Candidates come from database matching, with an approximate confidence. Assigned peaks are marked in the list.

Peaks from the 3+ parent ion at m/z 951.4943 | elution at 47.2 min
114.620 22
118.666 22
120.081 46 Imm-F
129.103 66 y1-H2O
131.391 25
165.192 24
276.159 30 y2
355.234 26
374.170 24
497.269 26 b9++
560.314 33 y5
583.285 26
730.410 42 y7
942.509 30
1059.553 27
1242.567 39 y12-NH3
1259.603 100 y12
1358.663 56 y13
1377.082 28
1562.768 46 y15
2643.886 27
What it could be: {"FYKQGNLAAALLGFVGDDNQGLNGLEK": "fairly high"}
Monoisotopic mass: 2851.4505 Da
Matched intensity: 63%
Bonds covered: 7 of 26
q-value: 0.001

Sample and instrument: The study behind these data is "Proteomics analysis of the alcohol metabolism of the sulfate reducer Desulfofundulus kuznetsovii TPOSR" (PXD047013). Source organism: Desulfofundulus sp. TPOSR. Recorded for this sample: strain: TPOSR (DSM 110707); genome: GCF_011393055.1; material: cells; treatment: lactate (20 mM) as electron donor; time: mid-exponential phase. The enzyme used for digestion was trypsin. Run on Orbitrap Exploris 480, fragmented with HCD.